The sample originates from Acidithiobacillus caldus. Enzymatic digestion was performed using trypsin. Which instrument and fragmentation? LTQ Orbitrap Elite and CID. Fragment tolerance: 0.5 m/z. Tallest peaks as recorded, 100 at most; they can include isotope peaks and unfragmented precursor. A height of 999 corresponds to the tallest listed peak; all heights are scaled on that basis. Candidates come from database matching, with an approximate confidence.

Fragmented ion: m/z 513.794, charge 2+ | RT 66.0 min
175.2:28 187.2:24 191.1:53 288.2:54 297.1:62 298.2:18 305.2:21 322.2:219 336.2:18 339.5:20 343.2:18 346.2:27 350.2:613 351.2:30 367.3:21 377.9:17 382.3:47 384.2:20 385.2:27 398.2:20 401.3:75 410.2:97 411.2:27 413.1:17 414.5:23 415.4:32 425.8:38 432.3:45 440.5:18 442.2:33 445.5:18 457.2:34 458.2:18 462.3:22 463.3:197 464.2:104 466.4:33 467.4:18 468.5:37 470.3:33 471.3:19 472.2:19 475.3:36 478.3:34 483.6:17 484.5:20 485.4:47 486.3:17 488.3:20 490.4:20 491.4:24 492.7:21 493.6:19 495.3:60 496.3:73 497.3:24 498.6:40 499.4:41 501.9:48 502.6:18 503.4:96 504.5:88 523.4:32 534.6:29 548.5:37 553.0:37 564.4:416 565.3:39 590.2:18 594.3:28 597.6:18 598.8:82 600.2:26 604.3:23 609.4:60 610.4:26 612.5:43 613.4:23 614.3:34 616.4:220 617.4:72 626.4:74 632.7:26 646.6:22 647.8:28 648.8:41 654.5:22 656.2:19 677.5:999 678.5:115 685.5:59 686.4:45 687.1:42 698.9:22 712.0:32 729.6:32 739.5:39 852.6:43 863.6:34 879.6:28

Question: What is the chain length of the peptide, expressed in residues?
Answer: It contains 7 residues.

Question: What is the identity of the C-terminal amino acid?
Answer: Residue: arginine (R).

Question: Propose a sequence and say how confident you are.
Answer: YWIYLIR [99%]

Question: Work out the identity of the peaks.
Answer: 175.2 (y1), 288.2 (y2), 401.3 (y3), 564.4 (y4), 677.5 (y5), 863.6 (y6), 350.2 (b2), 463.3 (b3), 626.4 (b4), 739.5 (b5), 852.6 (b6), 322.2 (a2), 351.2 (b2 isotope), 565.3 (y4 isotope), 678.5 (y5 isotope)

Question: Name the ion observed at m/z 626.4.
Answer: m/z 626.4 is due to b4, that is, the first 4 residues (YWIY), charge 1+.

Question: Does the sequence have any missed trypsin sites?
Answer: Missed sites: 0.

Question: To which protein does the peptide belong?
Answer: Heterodisulfide reductase subunit C (BAE27_03050, A0A1E7YQ88), residues 86 to 92 (shared; other genes: 1).